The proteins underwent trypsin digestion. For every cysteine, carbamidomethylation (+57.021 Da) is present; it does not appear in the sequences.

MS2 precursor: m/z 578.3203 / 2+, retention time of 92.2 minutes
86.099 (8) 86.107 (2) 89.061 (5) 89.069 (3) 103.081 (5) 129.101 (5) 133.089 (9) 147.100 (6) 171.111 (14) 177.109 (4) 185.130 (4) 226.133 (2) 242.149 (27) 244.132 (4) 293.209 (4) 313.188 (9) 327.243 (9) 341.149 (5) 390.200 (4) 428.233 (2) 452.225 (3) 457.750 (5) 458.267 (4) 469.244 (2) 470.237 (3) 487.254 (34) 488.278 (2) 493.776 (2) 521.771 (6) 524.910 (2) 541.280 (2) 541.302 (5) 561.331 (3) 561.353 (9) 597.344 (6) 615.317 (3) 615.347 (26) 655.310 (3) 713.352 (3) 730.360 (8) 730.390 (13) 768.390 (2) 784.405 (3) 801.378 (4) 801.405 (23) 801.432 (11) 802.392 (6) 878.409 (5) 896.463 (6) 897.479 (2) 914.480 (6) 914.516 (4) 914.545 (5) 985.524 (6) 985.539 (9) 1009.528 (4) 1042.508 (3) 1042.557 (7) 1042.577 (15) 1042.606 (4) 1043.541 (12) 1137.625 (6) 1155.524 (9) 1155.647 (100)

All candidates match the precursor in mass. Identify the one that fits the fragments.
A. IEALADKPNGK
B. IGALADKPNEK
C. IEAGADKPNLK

Best fit: B

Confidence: 0.99
Labelled peaks: 487.25 y4, 242.15 b3, 615.35 y5, 801.41 y7, 171.11 b2, 313.19 internal GALA, 86.10 immonium L/I, 730.36 y6, 1042.56 y10, 914.48 y8, 985.52 y9, 521.77 y10^2+, 597.34 y5-H2O, 457.75 y8^2+, 541.30 b6, 129.10 y1-H2O, 1009.53 b10, 390.20 y3, 713.35 y6-NH3, 897.48 y8-NH3, 469.24 y4-H2O